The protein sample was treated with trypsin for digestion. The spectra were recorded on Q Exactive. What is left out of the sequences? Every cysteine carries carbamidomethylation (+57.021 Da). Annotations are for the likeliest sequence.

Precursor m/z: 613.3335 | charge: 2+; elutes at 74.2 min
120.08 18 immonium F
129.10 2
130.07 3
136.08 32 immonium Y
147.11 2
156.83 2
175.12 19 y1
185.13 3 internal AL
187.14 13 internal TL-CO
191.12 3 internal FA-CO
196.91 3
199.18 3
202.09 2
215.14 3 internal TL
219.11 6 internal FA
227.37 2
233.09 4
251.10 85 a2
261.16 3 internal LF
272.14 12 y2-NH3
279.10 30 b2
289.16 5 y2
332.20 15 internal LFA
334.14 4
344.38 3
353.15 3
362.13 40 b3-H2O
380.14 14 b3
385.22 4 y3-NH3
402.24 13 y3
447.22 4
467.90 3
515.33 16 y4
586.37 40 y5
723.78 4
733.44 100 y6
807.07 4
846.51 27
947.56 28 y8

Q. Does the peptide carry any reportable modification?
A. Nope.

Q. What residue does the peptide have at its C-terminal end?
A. Arginine (R)

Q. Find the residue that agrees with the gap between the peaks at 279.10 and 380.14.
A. The residue matching the gap of 101.04 is threonine (T), residue mass 101.05.

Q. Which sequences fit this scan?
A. DYTLFALINR, very high, 99%

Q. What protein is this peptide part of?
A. Erythromycin esterase family protein (FUT82_07720, A0A0B7GVQ1, Treponema phagedenis), residues 233 to 242.

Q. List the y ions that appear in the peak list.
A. y1, y2, y3, y4, y5, y6 and y8.